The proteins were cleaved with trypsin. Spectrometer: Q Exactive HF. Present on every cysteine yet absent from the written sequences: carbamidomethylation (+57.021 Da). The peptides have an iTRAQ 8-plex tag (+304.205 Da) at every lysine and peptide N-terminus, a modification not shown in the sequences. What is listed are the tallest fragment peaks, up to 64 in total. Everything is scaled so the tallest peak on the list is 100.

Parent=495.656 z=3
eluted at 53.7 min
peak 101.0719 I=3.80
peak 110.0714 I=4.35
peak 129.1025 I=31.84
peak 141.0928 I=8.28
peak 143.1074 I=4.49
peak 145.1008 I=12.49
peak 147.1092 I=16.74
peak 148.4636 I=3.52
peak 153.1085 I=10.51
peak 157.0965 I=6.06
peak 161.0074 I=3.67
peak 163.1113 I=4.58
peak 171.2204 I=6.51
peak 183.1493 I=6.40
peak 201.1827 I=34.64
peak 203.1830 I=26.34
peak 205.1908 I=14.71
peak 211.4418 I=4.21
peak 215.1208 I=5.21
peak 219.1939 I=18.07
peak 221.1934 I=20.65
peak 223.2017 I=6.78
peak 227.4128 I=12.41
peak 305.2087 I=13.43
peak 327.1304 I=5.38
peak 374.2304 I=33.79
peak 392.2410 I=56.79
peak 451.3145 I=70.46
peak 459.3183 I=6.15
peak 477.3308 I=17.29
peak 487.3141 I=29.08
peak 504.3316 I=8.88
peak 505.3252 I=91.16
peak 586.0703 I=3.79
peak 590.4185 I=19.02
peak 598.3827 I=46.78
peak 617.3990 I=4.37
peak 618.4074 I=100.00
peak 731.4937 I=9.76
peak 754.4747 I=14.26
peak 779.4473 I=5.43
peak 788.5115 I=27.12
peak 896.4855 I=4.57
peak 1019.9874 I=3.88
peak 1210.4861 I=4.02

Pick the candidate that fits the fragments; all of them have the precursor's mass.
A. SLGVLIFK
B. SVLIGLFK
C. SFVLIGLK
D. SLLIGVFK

Choose D, SLLIGVFK. Compare the matched b and y ions: 4 for A, 3 for B, 2 for C and 8 for D.

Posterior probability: 99%
Labelled peaks: 451.3145 [y_1 +K], 598.3827 [y_2 +F], 754.4747 [y_4 +GV], 392.2410 [b_1 +S], 505.3252 [b_2 +L], 618.4074 [b_3 +L], 731.4937 [b_4 +I], 788.5115 [b_5 +G], 487.3141 [b_2-H2O], 477.3308 [a_2], 590.4185 [a_3], 129.1025 [internal GV-CO], 157.0965 [internal GV], 305.2087 [intact tag]